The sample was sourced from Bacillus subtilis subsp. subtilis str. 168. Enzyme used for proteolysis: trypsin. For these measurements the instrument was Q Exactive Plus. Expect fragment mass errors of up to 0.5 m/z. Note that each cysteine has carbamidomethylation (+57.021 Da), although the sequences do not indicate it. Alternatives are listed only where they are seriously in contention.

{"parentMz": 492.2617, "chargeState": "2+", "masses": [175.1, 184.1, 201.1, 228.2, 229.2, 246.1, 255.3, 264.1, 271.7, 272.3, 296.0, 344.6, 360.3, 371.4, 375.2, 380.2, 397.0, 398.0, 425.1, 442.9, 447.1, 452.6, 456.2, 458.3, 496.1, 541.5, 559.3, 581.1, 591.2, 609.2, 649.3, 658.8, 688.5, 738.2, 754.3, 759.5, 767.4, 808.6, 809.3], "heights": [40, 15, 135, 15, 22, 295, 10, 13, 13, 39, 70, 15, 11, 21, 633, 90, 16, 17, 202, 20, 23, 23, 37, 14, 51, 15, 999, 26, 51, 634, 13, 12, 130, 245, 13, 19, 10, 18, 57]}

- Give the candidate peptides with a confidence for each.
  [Gln->pyro-Glu]-QIAEALEAR
Estimated confidence: very high, 99%
Competing matches: none found

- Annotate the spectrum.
  175.1 [y1 +R], 246.1 [y2 +A], 375.2 [y3 +E], 559.3 [y5 +AL], 688.5 [y6 +E], 380.2 [y7^2 +A], 296.0 [b3 +[Gln->pyro-Glu]-QIA], 425.1 [b4 +E], 496.1 [b5 +A], 609.2 [b6 +L], 738.2 [b7 +E], 809.3 [b8 +A], 229.2 [y2-NH3], 371.4 [y7-H2O^2], 591.2 [b6-H2O]

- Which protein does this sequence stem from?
  Probable RNA-binding protein YqeI (yqeI, P54454), residues 35 to 43.

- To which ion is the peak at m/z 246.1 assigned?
  The signal at m/z 246.1 is annotated y2: the last 2 residues (AR), charge 1+.

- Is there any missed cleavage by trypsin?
  It has none.

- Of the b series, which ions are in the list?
  b3, b4, b5, b6, b7 and b8.